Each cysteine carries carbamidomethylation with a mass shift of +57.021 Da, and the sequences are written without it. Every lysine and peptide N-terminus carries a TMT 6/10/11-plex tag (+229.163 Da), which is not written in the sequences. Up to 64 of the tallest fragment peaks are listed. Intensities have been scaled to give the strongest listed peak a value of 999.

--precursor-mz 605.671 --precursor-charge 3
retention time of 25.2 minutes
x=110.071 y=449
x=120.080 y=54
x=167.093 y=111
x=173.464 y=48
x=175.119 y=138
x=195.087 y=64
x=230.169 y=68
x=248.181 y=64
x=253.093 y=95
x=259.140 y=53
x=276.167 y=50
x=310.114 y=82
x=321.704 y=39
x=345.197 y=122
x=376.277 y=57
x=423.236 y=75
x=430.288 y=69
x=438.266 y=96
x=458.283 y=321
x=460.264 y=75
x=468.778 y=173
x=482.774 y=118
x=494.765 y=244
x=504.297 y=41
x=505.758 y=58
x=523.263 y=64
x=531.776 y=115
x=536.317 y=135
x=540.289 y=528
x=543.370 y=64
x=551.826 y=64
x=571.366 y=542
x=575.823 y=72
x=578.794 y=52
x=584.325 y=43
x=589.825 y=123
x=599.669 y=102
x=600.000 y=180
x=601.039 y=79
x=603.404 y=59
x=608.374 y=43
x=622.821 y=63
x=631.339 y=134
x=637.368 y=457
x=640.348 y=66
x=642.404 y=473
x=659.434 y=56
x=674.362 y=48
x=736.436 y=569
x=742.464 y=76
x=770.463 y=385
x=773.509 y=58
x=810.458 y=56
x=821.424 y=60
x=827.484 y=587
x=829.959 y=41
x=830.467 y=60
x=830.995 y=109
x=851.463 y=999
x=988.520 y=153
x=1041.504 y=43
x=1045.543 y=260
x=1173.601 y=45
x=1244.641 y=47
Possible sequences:
- DLIAQGHDVTLFTR (firm)
Modifications: only the fixed ones
Elemental formula: C78[13C]4H132N21[15N]O24
Theoretical neutral mass: 1813.9889 Da
Explained intensity: 84%
Backbone bonds with an ion: 13 of 13
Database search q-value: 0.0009
Precursor neutral mass: 1813.991 Da
Residues whose order the peaks leave open: none
Annotated peaks:
m/z 110.071: immonium H
m/z 120.080: immonium F
m/z 167.093: GH-CO internal
m/z 175.119: y1
m/z 195.087: GH internal
m/z 230.169: tag ion
m/z 253.093: HD internal
m/z 259.140: y2-NH3
m/z 276.167: y2
m/z 310.114: GHD internal
m/z 345.197: b1
m/z 423.236: y3
m/z 430.288: a2
m/z 458.283: b2
m/z 482.774: b7++
m/z 494.765: y8++
m/z 531.776: b8-NH3++
m/z 536.317: y4
m/z 540.289: b8++
m/z 543.370: a3
m/z 571.366: b3
m/z 578.794: y10-NH3++
m/z 589.825: b9++
m/z 599.669: parent-H2O+++
m/z 600.000: parent-NH3+++
m/z 622.821: y11++
m/z 631.339: b10-H2O++
m/z 637.368: y5
m/z 640.348: b10++
m/z 642.404: b4
m/z 736.436: y6
m/z 742.464: a5
m/z 770.463: b5
m/z 810.458: b6-NH3
m/z 827.484: b6
m/z 851.463: y7
m/z 988.520: y8
m/z 1045.543: y9
m/z 1173.601: y10
m/z 1244.641: y11

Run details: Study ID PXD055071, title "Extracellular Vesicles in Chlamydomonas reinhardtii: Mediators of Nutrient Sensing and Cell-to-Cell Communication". organism=Chlamydomonas reinhardtii. Cells grown in TAP or nitrogen-free TAP under continuous light at 25 °C; extracellular vesicles isolated from culture medium and proteins analysed by LC-MS/MS on an Orbitrap Fusion. Sample details: material: extracellular vesicles from culture medium. Protease for the digest: trypsin. Acquisition details: instrument Orbitrap Fusion, fragmentation HCD.